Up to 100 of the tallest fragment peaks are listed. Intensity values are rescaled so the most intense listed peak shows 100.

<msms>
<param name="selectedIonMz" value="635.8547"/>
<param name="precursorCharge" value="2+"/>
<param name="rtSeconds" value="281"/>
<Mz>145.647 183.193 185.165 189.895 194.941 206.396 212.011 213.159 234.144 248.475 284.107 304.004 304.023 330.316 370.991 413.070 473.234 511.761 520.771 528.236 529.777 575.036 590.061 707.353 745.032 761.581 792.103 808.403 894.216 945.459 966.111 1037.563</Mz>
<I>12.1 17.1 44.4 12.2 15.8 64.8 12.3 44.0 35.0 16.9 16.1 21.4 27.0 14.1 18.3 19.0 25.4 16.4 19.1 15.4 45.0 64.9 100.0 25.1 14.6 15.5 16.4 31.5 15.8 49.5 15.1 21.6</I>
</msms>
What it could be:
#1 LVLHTSKEESK (prob. 0.99)
Calculated monoisotopic mass: 1269.6929 Da; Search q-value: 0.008; Protein match: Inactive protein-arginine deiminase type-6 (PADI6, Q6TGC4); Protein positions: 208-218; Organism: Homo sapiens; Neutral mass: 1269.695 Da
Assignments: 185.165 = a2 | 213.159 = b2 | 234.144 = y2 | 473.234 = y8²⁺ | 520.771 = y9-H2O²⁺ | 529.777 = y9²⁺ | 707.353 = y6 | 808.403 = y7 | 945.459 = y8 | 1037.563 = b9

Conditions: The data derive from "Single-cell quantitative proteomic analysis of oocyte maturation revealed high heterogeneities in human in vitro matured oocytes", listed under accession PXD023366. The specimen is from Homo sapiens. Experimental condition: material: oocyte (single cell); time: metaphase II; treatment: in vitro maturation. Digestion of the proteins employed trypsin. Instrument: Q Exactive HF, HCD.